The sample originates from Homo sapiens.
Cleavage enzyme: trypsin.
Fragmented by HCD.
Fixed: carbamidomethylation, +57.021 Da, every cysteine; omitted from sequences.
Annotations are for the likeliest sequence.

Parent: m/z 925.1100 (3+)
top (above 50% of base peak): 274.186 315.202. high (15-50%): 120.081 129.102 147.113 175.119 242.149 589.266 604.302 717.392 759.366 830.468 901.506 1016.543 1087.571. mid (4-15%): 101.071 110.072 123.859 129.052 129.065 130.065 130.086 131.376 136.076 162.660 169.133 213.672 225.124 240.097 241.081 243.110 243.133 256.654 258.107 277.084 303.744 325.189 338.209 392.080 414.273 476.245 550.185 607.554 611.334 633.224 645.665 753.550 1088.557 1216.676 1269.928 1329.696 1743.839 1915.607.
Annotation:
175.119,y(1) +R
274.186,y(2) +V
476.245,y(4) +SD
604.302,y(5) +Q
717.392,y(6) +L
830.468,y(7) +L
901.506,y(8) +A
1016.543,y(9) +D
1087.571,y(10) +A
240.097,int EAG-18
242.149,int AGL
258.107,int EAG
101.071,immonium Q
Likeliest peptide: [Acetyl]-LQMEAGLCEEQLNQADALLQSDVR - probable
Bond coverage: 9 of 23
From protein: Plectin (PLEC, Q15149)
Order not fixed by the main ion series: L1-Q14, S21-D22